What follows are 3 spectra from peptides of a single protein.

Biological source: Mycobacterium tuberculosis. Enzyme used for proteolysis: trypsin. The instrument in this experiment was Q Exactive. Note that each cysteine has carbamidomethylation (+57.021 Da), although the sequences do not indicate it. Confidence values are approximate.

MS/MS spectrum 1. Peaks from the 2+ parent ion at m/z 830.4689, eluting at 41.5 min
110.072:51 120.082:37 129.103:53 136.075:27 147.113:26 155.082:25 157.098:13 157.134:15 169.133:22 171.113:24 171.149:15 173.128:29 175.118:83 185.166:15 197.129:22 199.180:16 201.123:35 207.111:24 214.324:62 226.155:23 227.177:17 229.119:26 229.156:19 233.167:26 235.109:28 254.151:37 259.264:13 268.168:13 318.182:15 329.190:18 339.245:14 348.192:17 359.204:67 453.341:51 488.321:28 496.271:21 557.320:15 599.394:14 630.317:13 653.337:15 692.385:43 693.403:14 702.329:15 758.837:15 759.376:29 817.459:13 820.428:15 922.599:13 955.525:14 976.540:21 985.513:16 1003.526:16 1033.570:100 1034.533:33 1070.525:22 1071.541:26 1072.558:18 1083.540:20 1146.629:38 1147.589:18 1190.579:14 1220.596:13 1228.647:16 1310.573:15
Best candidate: FLGPVLGGVQPVHPSR, very strong, 99%
Ion assignments:
H immonium	110.07
F immonium	120.08
y1	175.12
a2	233.17
GPV internal	254.15
LGP internal	268.17
b3	318.18
y3	359.20
y4	496.27
y6	692.39
y7	820.43
y9	976.54
y10	1033.57
y11	1146.63

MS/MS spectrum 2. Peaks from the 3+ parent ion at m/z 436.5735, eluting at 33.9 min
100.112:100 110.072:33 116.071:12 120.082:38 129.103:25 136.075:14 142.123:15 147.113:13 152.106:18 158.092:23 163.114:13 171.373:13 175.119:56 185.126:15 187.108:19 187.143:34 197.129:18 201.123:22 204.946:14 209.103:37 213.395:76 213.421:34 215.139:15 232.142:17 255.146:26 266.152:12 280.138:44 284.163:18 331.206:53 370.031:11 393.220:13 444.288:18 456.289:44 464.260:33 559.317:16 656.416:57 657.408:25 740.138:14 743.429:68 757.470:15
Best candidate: AHALAIGDDLVGR, very strong, 99%
Ion assignments:
H immonium	110.07
y1-NH3	158.09
y1	175.12
b2	209.10
y2	232.14
b3	280.14
y3	331.21
b4	393.22
y4	444.29
b5	464.26
y5	559.32

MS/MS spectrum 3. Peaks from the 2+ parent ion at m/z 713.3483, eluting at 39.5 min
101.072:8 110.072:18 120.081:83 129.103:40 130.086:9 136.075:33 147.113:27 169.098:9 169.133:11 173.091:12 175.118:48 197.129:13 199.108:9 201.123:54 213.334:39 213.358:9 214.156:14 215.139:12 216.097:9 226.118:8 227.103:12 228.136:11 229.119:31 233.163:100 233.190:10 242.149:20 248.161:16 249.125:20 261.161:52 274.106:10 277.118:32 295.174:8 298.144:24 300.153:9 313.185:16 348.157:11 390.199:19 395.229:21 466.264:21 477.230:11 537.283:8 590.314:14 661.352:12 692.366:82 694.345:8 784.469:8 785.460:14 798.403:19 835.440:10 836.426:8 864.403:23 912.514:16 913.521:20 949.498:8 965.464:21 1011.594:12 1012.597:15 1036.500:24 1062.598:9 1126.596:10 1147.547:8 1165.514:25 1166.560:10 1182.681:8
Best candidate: IFEATGDPEAFTK, very strong, 99%
Ion assignments:
F immonium	120.08
y1-H2O	129.10
y1-NH3	130.09
y1	147.11
AT internal	173.09
PE-CO internal	199.11
PE internal	227.10
a2	233.16
y2	248.16
FT internal	249.13
b2	261.16
TGD internal	274.11
FE internal	277.12
FEA internal	348.16
b3	390.20
y3	395.23
y4	466.26
y6	692.37
y8	864.40
y9	965.46
y10	1036.50
y11-H2O	1147.55
y11	1165.51

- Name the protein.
  Glutamate racemase (murI, P9WPW9).

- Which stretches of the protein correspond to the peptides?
  AHALAIGDDLVGR (54-66), IFEATGDPEAFTK (237-249), FLGPVLGGVQPVHPSR (254-269).

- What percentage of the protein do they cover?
  Residues covered: 42; residues in the protein: 271; coverage: 15%.